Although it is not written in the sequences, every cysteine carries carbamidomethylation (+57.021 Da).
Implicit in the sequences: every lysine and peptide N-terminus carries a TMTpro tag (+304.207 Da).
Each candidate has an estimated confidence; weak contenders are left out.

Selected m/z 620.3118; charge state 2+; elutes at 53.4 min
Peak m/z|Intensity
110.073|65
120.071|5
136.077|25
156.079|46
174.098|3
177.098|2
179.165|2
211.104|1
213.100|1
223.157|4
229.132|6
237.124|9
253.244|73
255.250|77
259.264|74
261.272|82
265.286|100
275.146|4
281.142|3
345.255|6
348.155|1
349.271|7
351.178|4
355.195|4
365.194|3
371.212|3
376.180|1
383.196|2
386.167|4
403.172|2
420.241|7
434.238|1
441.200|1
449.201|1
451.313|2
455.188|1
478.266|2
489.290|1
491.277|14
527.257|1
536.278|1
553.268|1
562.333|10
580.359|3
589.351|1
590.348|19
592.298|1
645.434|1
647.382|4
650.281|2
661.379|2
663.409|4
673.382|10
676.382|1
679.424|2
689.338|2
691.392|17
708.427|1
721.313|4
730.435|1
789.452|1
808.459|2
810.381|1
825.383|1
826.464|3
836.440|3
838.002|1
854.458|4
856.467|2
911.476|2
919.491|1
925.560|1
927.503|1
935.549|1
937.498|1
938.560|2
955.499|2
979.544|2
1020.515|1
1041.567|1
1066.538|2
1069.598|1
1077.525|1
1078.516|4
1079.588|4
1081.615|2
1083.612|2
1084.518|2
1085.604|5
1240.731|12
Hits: {"DAVTYTEH": 0.99}
PTMs: only the fixed ones; Molecular formula: C48[13C]7H83N11[15N]2O19; Calculated monoisotopic mass: 1238.6104 Da; Mass error: -1.1 ppm; Share of listed intensity explained: 28%; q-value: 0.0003; Neutral mass: 1238.609 Da
Fragment ions: 110.073 [immonium H], 156.079 [y1], 136.077 [immonium Y], 590.348 [b3], 691.392 [b4], 491.277 [b2], 673.382 [b4-H2O], 420.241 [b1], 386.167 [y3], 854.458 [b5], 836.440 [b5-H2O], 826.464 [a5], 1066.538 [b7-H2O], 650.281 [y5], 955.499 [b6], 937.498 [b6-H2O]

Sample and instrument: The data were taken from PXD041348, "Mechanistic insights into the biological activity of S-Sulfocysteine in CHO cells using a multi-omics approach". Organism(s): Cricetulus griseus. Sample conditions: run type: fraction series; strain: CHO-K1 GS; material: cells; extract: tryptic peptides, high pH reversed-phase fraction; fraction: fraction 1. Digestion of the proteins employed trypsin. Measurements were performed with timsTOF Pro as the instrument.